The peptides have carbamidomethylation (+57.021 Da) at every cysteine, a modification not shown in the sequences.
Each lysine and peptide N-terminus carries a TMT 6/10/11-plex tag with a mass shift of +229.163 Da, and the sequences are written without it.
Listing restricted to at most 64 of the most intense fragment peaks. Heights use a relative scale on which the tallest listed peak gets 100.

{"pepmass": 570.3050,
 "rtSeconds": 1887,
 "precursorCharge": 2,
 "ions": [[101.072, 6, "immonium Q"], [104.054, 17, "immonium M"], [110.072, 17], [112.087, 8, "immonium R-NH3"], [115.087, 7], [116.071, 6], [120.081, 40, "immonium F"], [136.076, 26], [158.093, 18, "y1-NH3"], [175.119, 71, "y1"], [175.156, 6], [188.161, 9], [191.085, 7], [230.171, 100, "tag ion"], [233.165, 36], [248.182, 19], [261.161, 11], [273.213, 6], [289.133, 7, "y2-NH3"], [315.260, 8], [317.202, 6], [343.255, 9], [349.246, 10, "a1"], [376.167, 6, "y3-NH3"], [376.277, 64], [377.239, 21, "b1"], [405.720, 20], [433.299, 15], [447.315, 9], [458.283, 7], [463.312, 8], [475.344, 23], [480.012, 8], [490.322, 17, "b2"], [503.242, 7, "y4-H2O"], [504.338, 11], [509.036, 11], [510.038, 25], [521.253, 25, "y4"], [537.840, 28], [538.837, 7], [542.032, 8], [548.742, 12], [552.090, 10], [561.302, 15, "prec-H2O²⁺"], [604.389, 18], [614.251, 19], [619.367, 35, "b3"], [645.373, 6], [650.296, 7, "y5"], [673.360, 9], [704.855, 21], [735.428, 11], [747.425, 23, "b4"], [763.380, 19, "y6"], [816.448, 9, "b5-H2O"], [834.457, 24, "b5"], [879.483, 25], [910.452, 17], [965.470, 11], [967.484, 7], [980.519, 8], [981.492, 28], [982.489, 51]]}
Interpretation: FLEQSMR
Conf.: confident, 99%
Modifications: only the fixed ones
Error: -4.7 ppm
Explained intensity: 42%
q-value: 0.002
Protein's organism: Mus musculus
Stretches of unproven order: none

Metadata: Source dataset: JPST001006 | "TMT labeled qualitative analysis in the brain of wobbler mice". Organism(s): Mus musculus. Sample details: material: brain; tmt mix: wobbler and wild type; fraction: 12. Peptides were generated by digestion with trypsin. Data were collected on Q Exactive.